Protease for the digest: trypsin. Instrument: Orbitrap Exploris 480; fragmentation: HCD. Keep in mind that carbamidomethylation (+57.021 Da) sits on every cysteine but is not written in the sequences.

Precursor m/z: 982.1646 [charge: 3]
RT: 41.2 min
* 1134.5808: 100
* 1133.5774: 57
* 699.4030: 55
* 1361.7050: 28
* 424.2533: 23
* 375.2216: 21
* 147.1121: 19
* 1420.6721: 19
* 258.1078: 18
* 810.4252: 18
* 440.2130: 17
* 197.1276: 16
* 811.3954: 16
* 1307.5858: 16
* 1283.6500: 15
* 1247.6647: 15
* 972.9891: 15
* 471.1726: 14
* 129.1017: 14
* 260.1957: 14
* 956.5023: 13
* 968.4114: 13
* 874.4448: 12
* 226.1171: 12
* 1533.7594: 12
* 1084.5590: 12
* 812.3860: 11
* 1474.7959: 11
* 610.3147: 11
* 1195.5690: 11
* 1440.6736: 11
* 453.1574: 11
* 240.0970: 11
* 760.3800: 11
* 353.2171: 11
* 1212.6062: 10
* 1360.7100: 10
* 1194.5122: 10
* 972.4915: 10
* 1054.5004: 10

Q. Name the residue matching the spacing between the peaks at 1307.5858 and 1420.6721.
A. The residue mass of leucine or isoleucine (L/I) is 113.0841, which matches the gap of 113.0863.

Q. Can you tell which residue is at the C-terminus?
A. The residue is lysine (K).

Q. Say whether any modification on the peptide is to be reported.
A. Yes, the peptide carries oxidation on M6.

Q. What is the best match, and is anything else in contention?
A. DASLEM[+15.9949]PHAPEILLQAQQEQPQVDIK (prob. 99%)

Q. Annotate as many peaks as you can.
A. 129.1017 is y1-H2O, 147.1121 is y1, 260.1957 is y2, 375.2216 is y3, 440.2130 is PQVD internal, 699.4030 is y6, 810.4252 is y7-NH3, 956.5023 is y8, 968.4114 is b9, 1084.5590 is y9, 1194.5122 is b11, 1212.6062 is y10, 1283.6500 is y11, 1307.5858 is b12, 1420.6721 is b13, 1533.7594 is b14

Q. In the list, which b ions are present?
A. b9, b11, b12, b13 and b14.

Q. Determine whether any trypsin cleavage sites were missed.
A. There are none.

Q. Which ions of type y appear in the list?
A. y1, y2, y3, y6, y8, y9, y10 and y11.

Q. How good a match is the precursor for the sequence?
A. Theoretical m/z = 982.1622, thus error = +2.4 ppm.